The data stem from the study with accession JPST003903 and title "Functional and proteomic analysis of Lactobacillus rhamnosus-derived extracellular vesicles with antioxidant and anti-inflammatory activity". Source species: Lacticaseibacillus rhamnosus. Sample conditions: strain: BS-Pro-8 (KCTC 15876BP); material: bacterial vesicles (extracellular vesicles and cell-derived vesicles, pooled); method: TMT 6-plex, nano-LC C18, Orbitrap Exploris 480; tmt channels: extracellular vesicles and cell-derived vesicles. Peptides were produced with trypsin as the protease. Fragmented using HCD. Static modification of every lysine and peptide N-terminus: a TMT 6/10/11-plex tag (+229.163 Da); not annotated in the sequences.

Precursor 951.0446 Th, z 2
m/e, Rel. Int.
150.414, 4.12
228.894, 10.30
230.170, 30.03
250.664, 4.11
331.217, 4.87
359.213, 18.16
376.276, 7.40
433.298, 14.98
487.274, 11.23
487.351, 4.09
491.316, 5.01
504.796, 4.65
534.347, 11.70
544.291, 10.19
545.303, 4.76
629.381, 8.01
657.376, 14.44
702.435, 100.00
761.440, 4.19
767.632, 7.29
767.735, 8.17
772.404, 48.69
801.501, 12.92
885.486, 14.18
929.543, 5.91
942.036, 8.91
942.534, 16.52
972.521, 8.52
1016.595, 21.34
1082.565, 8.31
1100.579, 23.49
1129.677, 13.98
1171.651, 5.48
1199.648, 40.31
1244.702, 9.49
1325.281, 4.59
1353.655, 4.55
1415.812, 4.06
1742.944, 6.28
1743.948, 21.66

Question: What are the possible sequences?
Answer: EQGIDISQVPATGK - almost certain

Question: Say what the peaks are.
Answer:
* 376.276 = y(1)
* 433.298 = y(2)
* 534.347 = y(3)
* 702.435 = y(5)
* 801.501 = y(6)
* 1016.595 = y(8)
* 1129.677 = y(9)
* 1244.702 = y(10)
* 359.213 = b(1)
* 487.274 = b(2)
* 544.291 = b(3)
* 657.376 = b(4)
* 772.404 = b(5)
* 885.486 = b(6)
* 972.521 = b(7)
* 1100.579 = b(8)
* 1199.648 = b(9)
* 1082.565 = b(8)-H2O
* 331.217 = a(1)
* 629.381 = a(4)
* 1171.651 = a(9)
* 942.036 = precursor-H2O 2+
* 942.534 = precursor-NH3 2+
* 230.170 = cleaved tag

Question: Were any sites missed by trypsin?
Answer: None.

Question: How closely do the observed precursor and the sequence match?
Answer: The theoretical m/z is 951.0408, which gives an error of +3.9 ppm.

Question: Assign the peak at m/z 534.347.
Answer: mz=534.347; ion=y(3); description=the last 3 residues (TGK), charge 1+

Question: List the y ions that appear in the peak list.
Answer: y1, y2, y3, y5, y6, y8, y9 and y10.